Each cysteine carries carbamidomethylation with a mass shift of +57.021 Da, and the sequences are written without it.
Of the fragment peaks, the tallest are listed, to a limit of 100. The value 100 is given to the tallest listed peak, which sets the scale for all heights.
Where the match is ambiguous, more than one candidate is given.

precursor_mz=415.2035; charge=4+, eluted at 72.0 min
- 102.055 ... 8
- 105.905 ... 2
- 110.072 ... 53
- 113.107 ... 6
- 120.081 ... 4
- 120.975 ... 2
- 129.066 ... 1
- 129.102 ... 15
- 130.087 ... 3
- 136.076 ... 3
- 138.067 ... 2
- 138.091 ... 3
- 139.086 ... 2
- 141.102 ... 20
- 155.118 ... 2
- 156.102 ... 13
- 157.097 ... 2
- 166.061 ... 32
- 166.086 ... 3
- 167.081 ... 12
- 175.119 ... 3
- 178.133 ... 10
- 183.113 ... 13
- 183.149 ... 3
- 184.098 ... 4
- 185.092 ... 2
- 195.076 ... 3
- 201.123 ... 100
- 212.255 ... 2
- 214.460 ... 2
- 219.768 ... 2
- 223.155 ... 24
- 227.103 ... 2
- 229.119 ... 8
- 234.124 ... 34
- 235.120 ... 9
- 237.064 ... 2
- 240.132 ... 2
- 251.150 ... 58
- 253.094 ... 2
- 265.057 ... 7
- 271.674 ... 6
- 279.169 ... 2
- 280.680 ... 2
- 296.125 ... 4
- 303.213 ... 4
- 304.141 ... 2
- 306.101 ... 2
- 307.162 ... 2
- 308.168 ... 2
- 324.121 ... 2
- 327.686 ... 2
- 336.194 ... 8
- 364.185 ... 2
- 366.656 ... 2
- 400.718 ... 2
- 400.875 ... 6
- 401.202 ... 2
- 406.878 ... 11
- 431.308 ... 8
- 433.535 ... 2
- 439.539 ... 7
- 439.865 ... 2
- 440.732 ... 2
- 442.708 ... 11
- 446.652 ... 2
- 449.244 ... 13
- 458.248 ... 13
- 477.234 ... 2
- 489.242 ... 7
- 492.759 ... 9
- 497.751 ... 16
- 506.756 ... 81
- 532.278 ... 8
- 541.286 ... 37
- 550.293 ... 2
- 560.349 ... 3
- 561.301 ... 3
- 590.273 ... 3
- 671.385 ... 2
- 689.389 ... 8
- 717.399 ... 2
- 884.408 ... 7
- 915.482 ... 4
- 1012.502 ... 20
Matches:
1. DLLHPS[+79.9663]PEEEKRK, confident
Chemical formula: C68H113N20O26P
Theoretical neutral mass: 1656.7873 Da
Bonds covered: 8 of 12
From protein: Small ribosomal subunit protein eS27 (RPS27, P42677)
Position in protein: 6-18
Taxon: Homo sapiens
Measured neutral mass: 1656.785 Da
Matched peaks: 102.055 = E immonium; 110.072 = H immonium; 129.102 = y1-H2O; 130.087 = y1-NH3; 201.123 = a2; 229.119 = b2; 240.132 = b4^2+; 271.674 = y4-H2O^2+; 280.680 = y4^2+; 303.213 = y2; 336.194 = y5-H2O^2+; 400.718 = y6-H2O^2+; 401.202 = y6-NH3^2+; 431.308 = y3; 439.539 = y10^3+; 449.244 = y7-H2O^2+; 458.248 = y7^2+; 477.234 = y11^3+; 492.759 = y8-H3PO4^2+; 541.286 = y9-H3PO4^2+; 560.349 = y4; 590.273 = y9^2+; 671.385 = y5-H2O; 689.389 = y5; 915.482 = y7

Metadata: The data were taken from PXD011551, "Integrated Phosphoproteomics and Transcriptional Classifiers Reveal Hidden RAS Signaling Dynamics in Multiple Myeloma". In terms of species, the sample is from Homo sapiens. Recorded for this sample: health: multiple myeloma; strain: AMO-1; extract: phosphopeptide enrichment (Fe3+-IMAC). Digestion of the proteins employed trypsin. Acquisition details: instrument Q Exactive Plus, fragmentation HCD.